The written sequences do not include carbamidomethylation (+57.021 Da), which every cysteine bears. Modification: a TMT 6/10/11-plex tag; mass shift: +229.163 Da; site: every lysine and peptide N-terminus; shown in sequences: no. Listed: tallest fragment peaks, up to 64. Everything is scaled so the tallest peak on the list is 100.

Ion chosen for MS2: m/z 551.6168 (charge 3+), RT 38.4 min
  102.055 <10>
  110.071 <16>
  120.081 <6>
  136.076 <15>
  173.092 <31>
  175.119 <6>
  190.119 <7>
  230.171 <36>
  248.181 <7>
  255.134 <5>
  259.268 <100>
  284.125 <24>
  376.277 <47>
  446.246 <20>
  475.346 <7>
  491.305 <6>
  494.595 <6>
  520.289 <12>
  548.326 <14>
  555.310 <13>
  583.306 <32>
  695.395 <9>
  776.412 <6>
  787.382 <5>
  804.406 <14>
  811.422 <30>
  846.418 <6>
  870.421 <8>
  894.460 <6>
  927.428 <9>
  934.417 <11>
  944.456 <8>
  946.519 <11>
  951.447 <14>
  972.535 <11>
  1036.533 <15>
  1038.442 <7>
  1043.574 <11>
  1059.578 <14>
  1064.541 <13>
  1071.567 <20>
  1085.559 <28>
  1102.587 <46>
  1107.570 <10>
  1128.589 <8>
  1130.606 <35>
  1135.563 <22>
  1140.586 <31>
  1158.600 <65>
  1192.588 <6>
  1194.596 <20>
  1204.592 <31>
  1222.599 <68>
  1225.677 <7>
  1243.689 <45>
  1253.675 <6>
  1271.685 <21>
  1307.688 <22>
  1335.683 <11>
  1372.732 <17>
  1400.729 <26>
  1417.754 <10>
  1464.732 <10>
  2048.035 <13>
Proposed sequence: SEHLDM(+15.99)FGDK (high, 99%)
Modifications: oxidation on M6 | Calculated mass: 1651.8282 Da | Share of listed intensity explained: 20% | Measured neutral mass: 1651.829 Da | Order taken from the database: S1-E2, L4-D5
Assigned peaks:
m/z 102.055: Imm-E
m/z 110.071: Imm-H
m/z 120.081: Imm-F
m/z 230.171: whole tag
m/z 376.277: y1
m/z 446.246: b2
m/z 491.305: y2
m/z 548.326: y3
m/z 555.310: a3
m/z 583.306: b3
m/z 695.395: y4
m/z 811.422: b5
m/z 894.460: b6-CH4SO

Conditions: Sample from Bacillus subtilis PY79. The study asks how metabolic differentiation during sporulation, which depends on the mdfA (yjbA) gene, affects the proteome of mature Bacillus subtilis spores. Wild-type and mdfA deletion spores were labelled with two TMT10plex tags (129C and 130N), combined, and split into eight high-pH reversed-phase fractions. Recorded for this sample: strain: PY79; material: mature spores; extract: high pH reversed-phase peptide fraction; fraction: 1. The peptides come from proteins digested with trypsin. The mass spectrometer used for acquisition was Orbitrap Fusion.